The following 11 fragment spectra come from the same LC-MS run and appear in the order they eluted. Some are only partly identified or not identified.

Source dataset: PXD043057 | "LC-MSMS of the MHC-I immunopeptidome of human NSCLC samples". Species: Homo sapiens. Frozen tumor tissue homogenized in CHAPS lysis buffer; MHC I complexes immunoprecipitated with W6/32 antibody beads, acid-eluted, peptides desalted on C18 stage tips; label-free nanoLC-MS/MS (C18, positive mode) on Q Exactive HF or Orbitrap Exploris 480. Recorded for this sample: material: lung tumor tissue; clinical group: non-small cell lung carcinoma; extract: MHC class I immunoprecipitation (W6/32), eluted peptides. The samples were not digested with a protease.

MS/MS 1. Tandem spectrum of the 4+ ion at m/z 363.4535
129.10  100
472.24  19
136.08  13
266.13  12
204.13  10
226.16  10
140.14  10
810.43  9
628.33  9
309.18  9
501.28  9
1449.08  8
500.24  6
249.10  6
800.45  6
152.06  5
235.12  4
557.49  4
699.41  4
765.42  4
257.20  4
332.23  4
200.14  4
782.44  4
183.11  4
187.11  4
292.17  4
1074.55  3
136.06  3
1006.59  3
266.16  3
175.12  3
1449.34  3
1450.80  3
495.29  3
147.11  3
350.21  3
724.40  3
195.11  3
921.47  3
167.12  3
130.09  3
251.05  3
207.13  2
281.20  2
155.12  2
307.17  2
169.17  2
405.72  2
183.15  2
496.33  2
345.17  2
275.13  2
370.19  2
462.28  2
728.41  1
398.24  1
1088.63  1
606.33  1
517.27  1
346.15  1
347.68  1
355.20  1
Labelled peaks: y2 +KG (204.13), y3 +K (332.23), y4 +Y (495.29), y6 +TQ (724.40), y9 +HKV (1088.63), b2 +HQ (266.13), b4 +PH (500.24), b5 +K (628.33), y2-NH3 (187.11), y5-NH3 (606.33), b2-NH3 (249.10), b3-H2O (345.17), b3-NH3 (346.15), b6-H2O 2+ (355.20), b7-H2O 2+ (405.72), prec (1450.80), internal PHKV (462.28), imm Y (136.08)
Candidates: {"HQPHKVTQYKKG": "high"}

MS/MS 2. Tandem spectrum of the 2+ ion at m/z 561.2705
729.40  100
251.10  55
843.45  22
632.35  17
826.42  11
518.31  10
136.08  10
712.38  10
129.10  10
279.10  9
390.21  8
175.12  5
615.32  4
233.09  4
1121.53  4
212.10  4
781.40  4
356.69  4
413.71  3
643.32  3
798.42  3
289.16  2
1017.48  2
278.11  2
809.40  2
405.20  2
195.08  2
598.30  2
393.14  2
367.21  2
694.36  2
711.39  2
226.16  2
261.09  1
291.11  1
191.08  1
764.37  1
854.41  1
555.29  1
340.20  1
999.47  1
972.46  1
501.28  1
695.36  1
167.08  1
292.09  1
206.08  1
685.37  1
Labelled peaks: y1 +R (175.12), y2 +N (289.16), y3 +T (390.21), y4 +K (518.31), y5 +N (632.35), y6 +P (729.40), y7 +N (843.45), b2 +DY (279.10), b3 +N (393.14), y4-NH3 (501.28), y5-NH3 (615.32), y6-H2O (711.39), y6-NH3 (712.38), y6-NH3 2+ (356.69), y7-NH3 (826.42), y7-NH3 2+ (413.71), b2-H2O (261.09), a2 (251.10), prec (1121.53), internal NP (212.10), internal YN (278.11), internal PNK (340.20), internal PNKTN (555.29), imm Y (136.08)
Candidates: {"DYNPNKTNR": "high"}

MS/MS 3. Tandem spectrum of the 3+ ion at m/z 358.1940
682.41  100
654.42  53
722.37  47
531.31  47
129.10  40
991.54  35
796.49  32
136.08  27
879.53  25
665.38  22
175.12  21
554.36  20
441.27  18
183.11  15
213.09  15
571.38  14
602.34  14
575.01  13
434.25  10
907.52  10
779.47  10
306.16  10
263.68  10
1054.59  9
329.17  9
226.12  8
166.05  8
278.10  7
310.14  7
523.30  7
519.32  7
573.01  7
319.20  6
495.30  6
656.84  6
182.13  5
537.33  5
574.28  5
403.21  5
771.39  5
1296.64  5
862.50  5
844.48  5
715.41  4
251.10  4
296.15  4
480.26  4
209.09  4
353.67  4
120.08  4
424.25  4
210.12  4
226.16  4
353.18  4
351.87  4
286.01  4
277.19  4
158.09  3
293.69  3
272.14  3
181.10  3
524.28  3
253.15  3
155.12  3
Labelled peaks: y1 +M[+15.9949] (166.05), b3 +RQR (441.27), b4 +I (554.36), b5 +Q (682.41), b6 +P (779.47), b7 +Q (907.52), b3-NH3 (424.25), b4-NH3 (537.33), b5-NH3 (665.38), a5 (654.42), a7 (879.53), internal RIQP (495.30)
Candidates: {"RQRIQPQM[+15.9949]": "high"}
Another precursor seems to contribute: QVNKAPKMR [z=3] - y1 (175.12), y2 (306.16), y3 (434.25), y4 (531.31), y5 (602.34), y7 (844.48)

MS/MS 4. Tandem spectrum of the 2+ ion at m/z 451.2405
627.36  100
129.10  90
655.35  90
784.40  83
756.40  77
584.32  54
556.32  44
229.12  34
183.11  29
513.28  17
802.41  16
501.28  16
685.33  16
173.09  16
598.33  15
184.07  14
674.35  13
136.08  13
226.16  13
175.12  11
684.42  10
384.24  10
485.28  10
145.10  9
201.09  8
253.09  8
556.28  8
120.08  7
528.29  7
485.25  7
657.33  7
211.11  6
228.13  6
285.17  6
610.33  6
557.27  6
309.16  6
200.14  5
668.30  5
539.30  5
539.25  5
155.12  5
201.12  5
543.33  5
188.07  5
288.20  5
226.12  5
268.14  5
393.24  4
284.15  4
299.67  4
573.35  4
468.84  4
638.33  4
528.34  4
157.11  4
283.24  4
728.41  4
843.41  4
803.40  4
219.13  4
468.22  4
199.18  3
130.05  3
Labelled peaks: y6 (674.35), y7 +Q (802.41), b2 +VQ (228.13), b3 +R (384.24), b4 +E (513.28), b5 +A (584.32), b6 +A (655.35), b7 +E (784.40), y2-H2O (229.12), b2-NH3 (211.11), b5-NH3 2+ (284.15), b6-NH3 (638.33), a2 (200.14), a4 (485.28), a5 (556.32), a6 (627.36), a7 (756.40), internal QREA (485.25)
Candidates: {"VQREAAEV": "high"}

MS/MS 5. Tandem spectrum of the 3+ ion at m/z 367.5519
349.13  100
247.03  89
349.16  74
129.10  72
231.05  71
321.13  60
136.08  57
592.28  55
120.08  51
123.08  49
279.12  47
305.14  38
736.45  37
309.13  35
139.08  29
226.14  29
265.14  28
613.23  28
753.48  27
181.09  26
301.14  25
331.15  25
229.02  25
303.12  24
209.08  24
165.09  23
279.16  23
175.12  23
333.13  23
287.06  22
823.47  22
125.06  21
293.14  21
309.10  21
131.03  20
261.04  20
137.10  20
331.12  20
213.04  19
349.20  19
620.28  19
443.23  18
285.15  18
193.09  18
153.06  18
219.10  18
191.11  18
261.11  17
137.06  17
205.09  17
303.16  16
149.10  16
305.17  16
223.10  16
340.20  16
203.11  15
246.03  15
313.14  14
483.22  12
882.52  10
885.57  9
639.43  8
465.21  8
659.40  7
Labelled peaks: b5 (639.43), b6 +N (753.48), b7 +E (882.52), b2-H2O 2+ (120.08), b6-NH3 (736.45)
Candidates: {"KQRLLNETV": "low"}

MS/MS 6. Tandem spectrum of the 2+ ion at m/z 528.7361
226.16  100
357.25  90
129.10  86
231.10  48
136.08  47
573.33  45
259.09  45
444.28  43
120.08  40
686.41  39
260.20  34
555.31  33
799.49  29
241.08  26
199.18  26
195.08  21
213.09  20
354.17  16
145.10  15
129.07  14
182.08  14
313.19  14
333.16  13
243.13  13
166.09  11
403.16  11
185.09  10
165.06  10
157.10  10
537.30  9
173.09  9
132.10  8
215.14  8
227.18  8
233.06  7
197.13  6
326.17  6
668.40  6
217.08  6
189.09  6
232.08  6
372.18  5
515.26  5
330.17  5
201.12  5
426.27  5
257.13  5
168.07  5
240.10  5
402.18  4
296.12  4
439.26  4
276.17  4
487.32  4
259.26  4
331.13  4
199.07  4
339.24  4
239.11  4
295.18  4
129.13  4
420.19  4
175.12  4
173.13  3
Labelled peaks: none
Candidates: none found

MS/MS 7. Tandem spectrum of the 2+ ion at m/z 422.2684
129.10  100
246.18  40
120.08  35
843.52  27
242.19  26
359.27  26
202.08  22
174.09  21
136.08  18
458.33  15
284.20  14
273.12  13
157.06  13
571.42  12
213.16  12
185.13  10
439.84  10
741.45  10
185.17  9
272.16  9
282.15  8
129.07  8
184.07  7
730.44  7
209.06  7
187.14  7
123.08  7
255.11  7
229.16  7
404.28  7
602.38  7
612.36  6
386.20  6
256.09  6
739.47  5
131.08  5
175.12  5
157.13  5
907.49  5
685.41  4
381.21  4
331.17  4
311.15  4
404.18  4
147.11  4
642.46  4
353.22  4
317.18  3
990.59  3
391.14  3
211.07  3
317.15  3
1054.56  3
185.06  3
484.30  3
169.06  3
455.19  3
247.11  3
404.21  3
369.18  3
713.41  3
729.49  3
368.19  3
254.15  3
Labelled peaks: y2 +KV (246.18), y3 +L (359.27), y4 +V (458.33), y5 +L (571.42), y6 +A (642.46), y7 +S (729.49), b2 +NS (202.08), b3 +A (273.12), b4 +L (386.20), y2-NH3 (229.16), b2-H2O (184.07), b2-NH3 (185.06), b3-H2O (255.11), b3-NH3 (256.09), b4-H2O (368.19), b4-NH3 (369.18), a2 (174.09), internal SAL-H2O (254.15), internal SAL (272.16), internal ALV (284.20)
Candidates: {"NSALVLKV": "high"}

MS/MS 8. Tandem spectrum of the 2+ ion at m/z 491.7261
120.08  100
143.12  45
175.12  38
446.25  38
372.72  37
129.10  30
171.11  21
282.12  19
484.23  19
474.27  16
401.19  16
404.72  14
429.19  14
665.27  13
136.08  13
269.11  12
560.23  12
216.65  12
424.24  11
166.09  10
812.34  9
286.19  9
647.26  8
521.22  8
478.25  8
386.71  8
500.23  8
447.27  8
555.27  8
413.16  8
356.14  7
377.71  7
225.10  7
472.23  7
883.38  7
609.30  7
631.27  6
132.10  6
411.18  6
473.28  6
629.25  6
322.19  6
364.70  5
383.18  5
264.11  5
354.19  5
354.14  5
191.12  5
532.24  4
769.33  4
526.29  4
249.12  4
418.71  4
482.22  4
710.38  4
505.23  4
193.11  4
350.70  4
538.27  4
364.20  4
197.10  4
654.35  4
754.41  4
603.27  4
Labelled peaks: y1 +F (166.09), y4 +HMS (521.22), y6 +GS (665.27), y7 +F (812.34), y8 +A (883.38), b2 +VA (171.11), y6-H2O (647.26), a2 (143.12), internal GSH-H2O (264.11), internal GSH (282.12), internal SHM (356.14), internal GSHM (413.16), internal FGSH (429.19), imm F (120.08)
Candidates: {"VAFGSHMSF": "fairly high"}

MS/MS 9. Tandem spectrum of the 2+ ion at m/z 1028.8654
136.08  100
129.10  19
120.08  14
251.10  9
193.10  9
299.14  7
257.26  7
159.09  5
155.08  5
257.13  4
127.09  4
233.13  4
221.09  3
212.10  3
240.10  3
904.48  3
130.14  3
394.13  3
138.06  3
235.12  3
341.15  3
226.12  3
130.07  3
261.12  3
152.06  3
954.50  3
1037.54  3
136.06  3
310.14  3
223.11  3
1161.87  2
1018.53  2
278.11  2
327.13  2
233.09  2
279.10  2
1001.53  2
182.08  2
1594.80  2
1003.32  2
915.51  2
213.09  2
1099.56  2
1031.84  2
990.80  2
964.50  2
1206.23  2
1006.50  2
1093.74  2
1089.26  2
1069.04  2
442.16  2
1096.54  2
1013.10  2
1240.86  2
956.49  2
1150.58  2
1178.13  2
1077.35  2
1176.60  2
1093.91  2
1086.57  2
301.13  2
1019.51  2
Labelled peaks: none
Candidates: none found

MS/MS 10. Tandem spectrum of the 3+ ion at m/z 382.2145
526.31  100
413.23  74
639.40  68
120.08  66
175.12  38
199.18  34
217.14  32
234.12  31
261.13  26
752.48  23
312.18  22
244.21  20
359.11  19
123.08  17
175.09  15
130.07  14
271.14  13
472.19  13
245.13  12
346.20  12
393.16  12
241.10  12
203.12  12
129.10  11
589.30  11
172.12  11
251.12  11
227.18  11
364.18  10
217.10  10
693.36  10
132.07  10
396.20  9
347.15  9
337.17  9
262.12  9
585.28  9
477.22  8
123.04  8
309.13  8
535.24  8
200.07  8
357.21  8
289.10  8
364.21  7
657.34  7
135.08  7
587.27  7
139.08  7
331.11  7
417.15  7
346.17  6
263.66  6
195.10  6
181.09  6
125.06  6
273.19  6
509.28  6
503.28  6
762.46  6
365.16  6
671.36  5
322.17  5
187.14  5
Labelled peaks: y1 +R (175.12), y2 +H (312.18), y3 +T (413.23), y4 +I (526.31), y4 2+ (263.66), y5 +I (639.40), y6 +L (752.48), b2 +NF (262.12), b3 +M (393.16), y3-NH3 (396.20), y4-NH3 (509.28), a2 (234.12), a3 (365.16), internal LI-CO (199.18), internal ML-CO (217.14), internal LI (227.18), internal ML (245.13), imm F (120.08)
Candidates: {"NFMLIITHR": "high"}

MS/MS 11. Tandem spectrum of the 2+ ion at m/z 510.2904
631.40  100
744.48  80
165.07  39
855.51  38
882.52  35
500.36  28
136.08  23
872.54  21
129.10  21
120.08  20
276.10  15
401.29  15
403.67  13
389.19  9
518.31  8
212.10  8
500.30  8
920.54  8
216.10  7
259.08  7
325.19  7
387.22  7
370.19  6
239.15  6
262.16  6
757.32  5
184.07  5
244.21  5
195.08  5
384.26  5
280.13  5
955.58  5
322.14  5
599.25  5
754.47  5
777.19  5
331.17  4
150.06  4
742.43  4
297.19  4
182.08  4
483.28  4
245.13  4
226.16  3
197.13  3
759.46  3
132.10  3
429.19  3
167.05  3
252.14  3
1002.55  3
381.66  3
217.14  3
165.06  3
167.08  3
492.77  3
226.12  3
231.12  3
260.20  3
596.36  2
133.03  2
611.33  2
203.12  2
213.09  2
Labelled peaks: y1 +I (132.10), y3 +RL (401.29), y4 +V (500.36), y5 +M (631.40), y6 +I (744.48), y7 +Q (872.54), b2 +M[+15.9949]Q (276.10), b3 +I (389.19), y3-NH3 (384.26), y7-NH3 (855.51), b2-CH4SO (212.10), b2-NH3 (259.08), b3-CH4SO (325.19), internal MV-CO (203.12), internal IM-CO (217.14), internal MV (231.12), internal IM (245.13), internal MVR (387.22), internal IMVR (500.30)
Candidates: {"M[+15.9949]QIMVRLI": "high"}